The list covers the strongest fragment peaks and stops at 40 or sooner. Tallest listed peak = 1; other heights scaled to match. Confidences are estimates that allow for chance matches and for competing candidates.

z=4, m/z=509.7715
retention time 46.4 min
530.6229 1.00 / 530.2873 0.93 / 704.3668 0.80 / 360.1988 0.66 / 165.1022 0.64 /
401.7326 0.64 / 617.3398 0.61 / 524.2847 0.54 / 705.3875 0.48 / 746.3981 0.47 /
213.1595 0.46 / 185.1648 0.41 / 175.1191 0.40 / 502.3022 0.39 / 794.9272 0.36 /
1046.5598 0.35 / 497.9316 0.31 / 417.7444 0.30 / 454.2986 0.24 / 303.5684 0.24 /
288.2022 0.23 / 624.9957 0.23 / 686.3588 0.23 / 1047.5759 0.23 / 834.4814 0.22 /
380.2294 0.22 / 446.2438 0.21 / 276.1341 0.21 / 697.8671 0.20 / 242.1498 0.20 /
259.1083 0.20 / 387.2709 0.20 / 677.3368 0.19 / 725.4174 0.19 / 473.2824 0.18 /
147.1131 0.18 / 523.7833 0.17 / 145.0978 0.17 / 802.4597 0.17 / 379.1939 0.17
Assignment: FQTAPPGKYPN[+0.9840]GFKDVLR (98%)
PTMs: deamidation on N11
Elemental formula: C95H142N24O26
Theoretical neutral mass: 2035.0527 Da
Error: +2.1 ppm
Matched intensity: 43%
Bond coverage: 10 of 17
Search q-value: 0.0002
Protein's organism: Bos taurus
Observed mass: 2035.057 Da
Order not fixed by the main ion series: F1-Q2, T3-A4, G7-Y9, P10-N11, G12-K14
Labelled peaks:
175.1191,y1
288.2022,y2
387.2709,y3
502.3022,y4
834.4814,y7
417.7444,y7(2+)
1046.5598,y9
523.7833,y9(2+)
697.8671,y12(2+)
746.3981,y13(2+)
497.9316,y13(3+)
794.9272,y14(2+)
530.2873,y14(3+)
276.1341,b2
380.2294,y6-H2O(2+)
259.1083,b2-NH3
530.6229,y14(3+) isotope

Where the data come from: The sample material stems from Bos taurus. Sample conditions: strain: German Holstein; material: kidney cortex and medulla; medium: total mixed ration, 15% crude protein. The proteins were cleaved with trypsin. Spectrometer: Q Exactive HF.